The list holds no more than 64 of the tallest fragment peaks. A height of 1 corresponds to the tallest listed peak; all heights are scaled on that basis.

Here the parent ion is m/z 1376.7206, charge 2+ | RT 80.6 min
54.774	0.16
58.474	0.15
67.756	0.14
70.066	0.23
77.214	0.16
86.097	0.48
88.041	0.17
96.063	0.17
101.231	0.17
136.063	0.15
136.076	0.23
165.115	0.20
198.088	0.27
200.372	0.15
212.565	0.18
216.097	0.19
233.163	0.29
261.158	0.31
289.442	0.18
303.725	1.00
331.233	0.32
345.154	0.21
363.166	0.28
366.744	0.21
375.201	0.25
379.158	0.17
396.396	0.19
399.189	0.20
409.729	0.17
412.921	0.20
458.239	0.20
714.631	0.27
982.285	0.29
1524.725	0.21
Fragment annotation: {"331.233": "y3", "261.158": "b2", "375.201": "b3", "458.239": "b4-H2O", "233.163": "a2", "345.154": "internal FNT-H2O", "363.166": "internal FNT", "379.158": "internal NTY", "399.189": "internal PTEA", "70.066": "imm P", "86.097": "imm L/I", "136.076": "imm Y"}
Putative peptide: IFNTYGPTEATVAVSAIEITDEVLAK (about even)
Measured neutral mass: 2751.427 Da

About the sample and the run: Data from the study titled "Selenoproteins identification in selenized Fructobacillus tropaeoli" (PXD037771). In terms of species, the sample is from Fructobacillus tropaeoli. The study examines how the lactic acid bacterium Fructobacillus tropaeoli CRL 2034 makes selenoproteins. Cells were grown with 0 or 5 ppm selenium, and their cell-free extracts were separated by size-exclusion chromatography with selenium detection by ICP-MS. The main selenium peak was then digested and analysed by shotgun proteomics. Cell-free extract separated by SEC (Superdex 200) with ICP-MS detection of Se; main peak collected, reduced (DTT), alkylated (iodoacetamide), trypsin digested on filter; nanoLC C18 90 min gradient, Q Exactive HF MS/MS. The sample: strain: CRL 2034; material: cell-free extract; medium: MRSf; time: 24 h growth; extract: size-exclusion chromatography selenium peak fraction, trypsin digest. Proteins were proteolysed with trypsin. Mass spectrometer: Q Exactive HF. Fragmentation method: HCD.